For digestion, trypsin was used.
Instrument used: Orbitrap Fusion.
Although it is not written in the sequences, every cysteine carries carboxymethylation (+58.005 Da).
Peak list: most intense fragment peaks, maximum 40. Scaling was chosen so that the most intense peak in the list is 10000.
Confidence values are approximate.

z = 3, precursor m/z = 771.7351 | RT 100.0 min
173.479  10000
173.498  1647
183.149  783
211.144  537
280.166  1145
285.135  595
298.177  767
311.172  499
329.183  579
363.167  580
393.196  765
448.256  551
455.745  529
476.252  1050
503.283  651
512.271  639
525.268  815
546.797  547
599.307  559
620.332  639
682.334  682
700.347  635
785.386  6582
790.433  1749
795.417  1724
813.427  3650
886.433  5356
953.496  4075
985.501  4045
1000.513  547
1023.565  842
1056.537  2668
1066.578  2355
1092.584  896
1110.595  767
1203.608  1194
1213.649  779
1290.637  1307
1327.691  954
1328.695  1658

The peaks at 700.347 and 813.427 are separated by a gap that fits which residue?
The peaks are 113.080 apart, matching leucine or isoleucine (L/I) with residue mass 113.084.

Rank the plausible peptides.
FHAGVSTLPLSFAVTPYGYASK (prob. 99%)

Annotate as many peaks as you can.
y7: 785.386
y8: 886.433
y9: 985.501
b8: 813.427
y10: 1056.537
b8-H2O: 795.417
b13: 1328.695
y12: 1290.637
y11: 1203.608
int(PLS-H2O): 280.166
b11-H2O: 1092.584
b10: 1023.565
y5: 525.268
int(LP-CO): 183.149
int(PLS): 298.177
b11: 1110.595
y7++: 393.196
b7-H2O: 682.334
b10-H2O++: 503.283
b12-H2O++: 620.332
b7: 700.347
b2: 285.135
b11-H2O++: 546.797
int(LP): 211.144
b9++: 455.745

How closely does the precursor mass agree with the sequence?
The calculated m/z comes out at 771.7353, for an error of -0.3 ppm.

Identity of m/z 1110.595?
The ion observed at m/z 1110.595 is b11. It represents the first 11 residues (FHAGVSTLPLS), charge 1+.